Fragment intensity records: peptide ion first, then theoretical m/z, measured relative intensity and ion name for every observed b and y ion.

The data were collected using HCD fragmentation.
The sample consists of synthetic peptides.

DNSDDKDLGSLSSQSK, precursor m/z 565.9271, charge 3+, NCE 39
147.113(17) = y1,
230.077(25) = b2,
234.145(37) = y2,
317.109(3) = b3,
325.179(2) = y6++,
362.203(11) = y3,
432.136(2) = b4,
449.235(32) = y4,
536.267(100) = y5,
547.163(3) = b5,
575.309(2) = y11++,
632.823(3) = y12++,
649.352(24) = y6,
675.258(5) = b6,
733.852(1) = y14++,
736.384(15) = y7,
790.285(18) = b7,
793.405(27) = y8,
903.369(2) = b8,
906.489(8) = y9,
960.391(2) = b9,
1021.516(7) = y10,
1047.422(2) = b10

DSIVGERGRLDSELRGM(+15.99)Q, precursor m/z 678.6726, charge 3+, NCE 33
147.076(30) = y1,
203.066(26) = b2,
316.150(12) = b3,
415.219(5) = b4,
485.757(15) = b9++,
542.299(16) = b10++,
599.812(100) = b11++,
620.318(7) = y5,
643.328(7) = b12++,
707.850(22) = b13++,
764.392(10) = b14++,
810.400(8) = y14++,
836.393(26) = y7

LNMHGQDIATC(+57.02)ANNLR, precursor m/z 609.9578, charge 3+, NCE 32
175.119(16) = y1,
228.134(16) = b2,
288.203(11) = y2,
374.182(20) = y6++,
398.674(28) = b7++,
402.246(11) = y3,
424.706(15) = y7++,
455.216(7) = b8++,
460.224(1) = y8++,
490.735(4) = b9++,
496.234(11) = b4,
516.289(54) = y4,
541.258(4) = b10++,
553.255(6) = b5,
587.326(98) = y5,
681.314(11) = b6,
747.357(90) = y6,
796.341(100) = b7,
848.404(93) = y7,
909.425(31) = b8,
919.441(47) = y8,
980.462(24) = b9,
1032.526(2) = y9,
1081.510(3) = b10,
1332.632(1) = y12